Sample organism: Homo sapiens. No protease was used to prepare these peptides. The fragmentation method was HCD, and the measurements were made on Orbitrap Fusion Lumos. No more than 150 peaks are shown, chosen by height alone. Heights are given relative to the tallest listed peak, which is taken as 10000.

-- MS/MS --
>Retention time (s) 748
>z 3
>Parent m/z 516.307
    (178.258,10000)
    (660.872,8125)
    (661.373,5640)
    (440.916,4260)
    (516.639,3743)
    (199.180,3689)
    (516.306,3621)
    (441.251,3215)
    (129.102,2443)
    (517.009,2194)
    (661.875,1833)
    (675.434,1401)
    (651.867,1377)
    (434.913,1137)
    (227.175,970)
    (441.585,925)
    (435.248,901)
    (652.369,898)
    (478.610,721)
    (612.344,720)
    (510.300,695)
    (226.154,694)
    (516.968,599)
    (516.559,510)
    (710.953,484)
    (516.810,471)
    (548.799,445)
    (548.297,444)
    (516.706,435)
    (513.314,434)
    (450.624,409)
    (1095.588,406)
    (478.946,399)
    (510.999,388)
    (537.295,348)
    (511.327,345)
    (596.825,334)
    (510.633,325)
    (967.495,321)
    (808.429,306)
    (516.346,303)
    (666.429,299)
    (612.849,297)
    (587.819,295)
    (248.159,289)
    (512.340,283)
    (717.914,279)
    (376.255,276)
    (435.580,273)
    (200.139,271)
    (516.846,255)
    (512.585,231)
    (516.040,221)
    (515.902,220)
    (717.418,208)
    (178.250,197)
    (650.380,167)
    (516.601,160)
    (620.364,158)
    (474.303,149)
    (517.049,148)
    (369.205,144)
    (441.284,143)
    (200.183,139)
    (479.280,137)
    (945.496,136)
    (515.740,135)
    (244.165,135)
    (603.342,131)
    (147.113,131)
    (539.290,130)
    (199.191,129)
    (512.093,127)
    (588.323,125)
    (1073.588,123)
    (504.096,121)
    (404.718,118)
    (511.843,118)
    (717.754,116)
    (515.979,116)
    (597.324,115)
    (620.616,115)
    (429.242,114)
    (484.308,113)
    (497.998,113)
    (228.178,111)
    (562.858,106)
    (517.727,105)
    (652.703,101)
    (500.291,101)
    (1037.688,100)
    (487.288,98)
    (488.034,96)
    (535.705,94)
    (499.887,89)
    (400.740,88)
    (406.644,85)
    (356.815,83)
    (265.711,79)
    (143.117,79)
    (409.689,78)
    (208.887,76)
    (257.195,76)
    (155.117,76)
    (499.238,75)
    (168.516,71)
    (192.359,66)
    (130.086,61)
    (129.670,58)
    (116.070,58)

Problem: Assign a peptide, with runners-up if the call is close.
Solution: LLPKKTESHHKTK - 99%

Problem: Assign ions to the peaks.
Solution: 116.070 (y2-NH3++), 129.102 (y1-H2O), 130.086 (y1-NH3), 147.113 (y1), 199.180 (a2), 200.183 (a2 M+1), 226.154 (int. PK), 227.175 (b2), 228.178 (b2 M+1), 248.159 (y2), 257.195 (int. KK), 369.205 (y6++), 376.255 (y3), 440.916 (y11+++), 441.251 (y11+++ M+1), 441.585 (y11+++ M+2), 478.610 (y12+++), 478.946 (y12+++ M+1), 479.280 (y12+++ M+2), 487.288 (int. KKTE), 510.300 (precursor-H2O+++), 510.633 (precursor-H2O+++ M+1), 513.314 (y4), 516.306 (precursor+++), 539.290 (y9-H2O++), 548.297 (y9++), 548.799 (y9++ M+1), 603.342 (y10-H2O++), 612.344 (y10++), 612.849 (y10++ M+1), 651.867 (y11-H2O++), 652.369 (y11-H2O++ M+1), 660.872 (y11++), 661.373 (y11++ M+1), 661.875 (y11++ M+2), 717.418 (y12++), 717.914 (y12++ M+1), 967.495 (y8), 1095.588 (y9)